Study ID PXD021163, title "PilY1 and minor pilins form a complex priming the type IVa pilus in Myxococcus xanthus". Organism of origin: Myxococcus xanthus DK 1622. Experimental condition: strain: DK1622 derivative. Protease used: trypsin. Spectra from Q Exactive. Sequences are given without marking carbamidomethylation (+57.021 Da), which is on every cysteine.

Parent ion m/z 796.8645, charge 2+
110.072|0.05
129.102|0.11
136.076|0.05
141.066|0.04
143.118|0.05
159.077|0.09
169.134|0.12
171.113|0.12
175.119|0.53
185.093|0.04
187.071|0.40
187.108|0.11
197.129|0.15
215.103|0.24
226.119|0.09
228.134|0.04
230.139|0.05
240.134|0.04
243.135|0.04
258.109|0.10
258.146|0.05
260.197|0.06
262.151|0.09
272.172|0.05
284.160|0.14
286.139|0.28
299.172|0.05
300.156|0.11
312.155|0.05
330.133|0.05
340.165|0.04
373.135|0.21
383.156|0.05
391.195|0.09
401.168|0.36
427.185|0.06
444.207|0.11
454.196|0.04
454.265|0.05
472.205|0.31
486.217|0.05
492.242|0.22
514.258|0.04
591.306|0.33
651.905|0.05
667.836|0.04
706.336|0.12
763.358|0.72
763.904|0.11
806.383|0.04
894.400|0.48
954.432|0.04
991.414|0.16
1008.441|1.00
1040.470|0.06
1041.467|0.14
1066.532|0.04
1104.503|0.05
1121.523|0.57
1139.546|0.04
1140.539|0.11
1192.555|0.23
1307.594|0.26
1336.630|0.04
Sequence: ADVDALNMGDVTTDR
Assignment confidence: 99%
Modified residues: none
Molecular formula: C63H105N19O27S
Intensity explained: 73%
Bonds covered: 12 of 14
Protein match: Peptidase, M13 (Neprilysin) family (MXAN_3440, Q1D6T6)
Assigned peaks:
y1	175.119
y3	391.195
y4	492.242
y5	591.306
y6	706.336
y7	763.358
y8	894.400
y9	1008.441
y10	1121.523
y11	1192.555
y12	1307.594
b2	187.071
b3	286.139
b4	401.168
b5	472.205
y9-NH3	991.414
y10-NH3	1104.503
b4-H2O	383.156
b5-H2O	454.196
a2	159.077
a3	258.146
a5	444.207
int DV-CO	187.108
int DV	215.103
int LN	228.134
int ALN	299.172
int DAL	300.156